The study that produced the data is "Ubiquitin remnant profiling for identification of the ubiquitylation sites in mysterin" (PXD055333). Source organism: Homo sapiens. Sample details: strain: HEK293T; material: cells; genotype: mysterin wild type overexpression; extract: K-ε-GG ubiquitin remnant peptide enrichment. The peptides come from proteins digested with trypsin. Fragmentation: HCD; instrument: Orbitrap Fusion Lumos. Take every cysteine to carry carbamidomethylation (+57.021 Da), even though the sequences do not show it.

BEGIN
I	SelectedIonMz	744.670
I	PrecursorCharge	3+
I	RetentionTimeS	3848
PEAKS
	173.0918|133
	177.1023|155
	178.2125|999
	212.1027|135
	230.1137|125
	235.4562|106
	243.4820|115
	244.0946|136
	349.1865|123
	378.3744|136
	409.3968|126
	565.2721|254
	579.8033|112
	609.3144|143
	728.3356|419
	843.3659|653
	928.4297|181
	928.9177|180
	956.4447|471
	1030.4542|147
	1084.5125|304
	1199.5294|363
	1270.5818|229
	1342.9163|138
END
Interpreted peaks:
- y4, 565.2721
- y5, 728.3356
- y6, 843.3659
- y7, 956.4447
- y8, 1084.5125
- y9, 1199.5294
- y10, 1270.5818
- y17++, 1030.4542
- b2, 173.0918
- b3, 230.1137
- b3-H2O, 212.1027
- int(DQ), 244.0946
Candidate sequences: {"ATGFDGGNK[GG]ADQLDYENFR": 0.99}
Mods: a diglycine remnant of ubiquitin on K9
Theoretical neutral mass: 2230.9879 Da
Backbone bonds with an ion: 9 of 18
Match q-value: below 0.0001
From protein: THO complex subunit 2 (THOC2, Q8NI27)
Species: Homo sapiens
Neutral mass: 2230.988 Da
Residues the ladder does not order: A1-T2, F4-K9, E16-R19